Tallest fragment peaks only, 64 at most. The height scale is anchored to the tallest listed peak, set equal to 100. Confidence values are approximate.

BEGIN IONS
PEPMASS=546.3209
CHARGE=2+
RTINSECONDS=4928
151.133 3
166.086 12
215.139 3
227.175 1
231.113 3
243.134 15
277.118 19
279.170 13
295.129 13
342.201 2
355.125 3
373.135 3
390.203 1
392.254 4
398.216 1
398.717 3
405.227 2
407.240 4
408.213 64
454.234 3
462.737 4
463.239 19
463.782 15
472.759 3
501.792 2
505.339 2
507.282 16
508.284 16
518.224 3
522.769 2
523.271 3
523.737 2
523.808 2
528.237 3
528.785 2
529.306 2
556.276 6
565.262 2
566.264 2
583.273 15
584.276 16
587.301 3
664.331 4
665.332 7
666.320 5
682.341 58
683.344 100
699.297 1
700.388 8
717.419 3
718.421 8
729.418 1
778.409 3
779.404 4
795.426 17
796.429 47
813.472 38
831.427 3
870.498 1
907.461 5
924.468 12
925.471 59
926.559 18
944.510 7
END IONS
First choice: ELTDKLLIF
Assignment confidence: 35%
Close rivals: MRELGLLIF 30%; MGRKNLLIF 20%; MRDAIILIF 10%
More than one sequence is compatible with the scan.
Measured neutral mass: 1090.627 Da
Marked peaks (first sequence):
  166.09 y1
  215.14 a2
  243.13 b2
  279.17 y2
  392.25 y3
  407.24 b7²⁺
  463.78 b8²⁺
  505.34 y4
  587.30 b5
  700.39 b6
  813.47 b7
  926.56 b8
Another precursor seems to contribute: EENPIVLEF (2+, m/z 545.28): y2 295.13, b3 373.14, y3 408.21, y4 507.28, b5 583.27, b6 682.34, y6 717.42, b7 795.43, b8 924.47

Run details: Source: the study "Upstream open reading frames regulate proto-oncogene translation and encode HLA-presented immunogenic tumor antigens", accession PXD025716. organism=Homo sapiens. The sample: material: CD34-enriched hematopoietic progenitor cells from mobilized blood; clinical group: benign (no hematological malignancy); extract: HLA class I peptides (W6/32 immunoaffinity); method: nano-LC-MS/MS, Orbitrap Fusion Lumos, CID, positive. Protease digestion: not performed. Fragmentation used: CID.